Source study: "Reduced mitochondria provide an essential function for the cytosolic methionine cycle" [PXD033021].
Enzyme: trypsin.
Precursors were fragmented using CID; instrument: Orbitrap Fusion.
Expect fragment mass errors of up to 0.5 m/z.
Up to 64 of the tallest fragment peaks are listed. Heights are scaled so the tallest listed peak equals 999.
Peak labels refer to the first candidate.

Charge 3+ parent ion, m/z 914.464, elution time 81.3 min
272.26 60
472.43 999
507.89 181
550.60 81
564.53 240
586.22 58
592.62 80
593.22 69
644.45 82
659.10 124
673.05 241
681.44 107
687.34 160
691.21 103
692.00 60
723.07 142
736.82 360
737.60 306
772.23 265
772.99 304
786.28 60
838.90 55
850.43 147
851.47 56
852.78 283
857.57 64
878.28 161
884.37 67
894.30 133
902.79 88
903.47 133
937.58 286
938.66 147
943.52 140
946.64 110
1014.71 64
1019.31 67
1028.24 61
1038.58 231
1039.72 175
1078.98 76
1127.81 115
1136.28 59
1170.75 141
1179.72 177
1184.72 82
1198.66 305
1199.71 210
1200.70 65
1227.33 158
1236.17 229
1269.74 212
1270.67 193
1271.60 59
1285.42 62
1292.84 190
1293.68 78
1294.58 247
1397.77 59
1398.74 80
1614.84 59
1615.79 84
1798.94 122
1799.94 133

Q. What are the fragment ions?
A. {"y2 +PR": 272.26, "y4 +SI": 472.43, "y6 +TN": 687.34, "y7 +Y": 850.43, "y8 +S": 937.58, "y9 +T": 1038.58, "y10 +C[+57.0215]": 1198.66, "y11 +A": 1269.74, "y12 +Q": 1397.77, "y14 +GC[+57.0215]": 1614.84, "y16 +AL": 1798.94, "b2 +[+229.1629]-GK[+229.1629]": 644.45, "b5 +PSD": 943.52, "b6 +A": 1014.71, "b6++": 507.89, "b7 +L": 1127.81, "b7++": 564.53, "b8 +G": 1184.72, "b8++": 593.22, "b9++ +C[+57.0215]": 673.05, "b10++ +Q": 736.82, "b12++ +AC[+57.0215]": 852.78, "b14++ +TS": 946.64, "b15++ +Y": 1028.24, "b15-H2O++": 1019.31, "y7 isotope": 851.47, "y8 isotope": 938.66, "y9 isotope": 1039.72, "y10 isotope": 1199.71, "y11 isotope": 1270.67, "y16 isotope": 1799.94}

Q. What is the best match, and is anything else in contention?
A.
1) [+229.1629]-GK[+229.1629]PSDALGC[+57.0215]QAC[+57.0215]TSYTNSIPR - almost certain, 99%

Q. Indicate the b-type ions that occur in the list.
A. b2, b5, b6, b7, b8, b9, b10, b12, b14 and b15.

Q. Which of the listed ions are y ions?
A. y2, y4, y6, y7, y8, y9, y10, y11, y12, y14 and y16.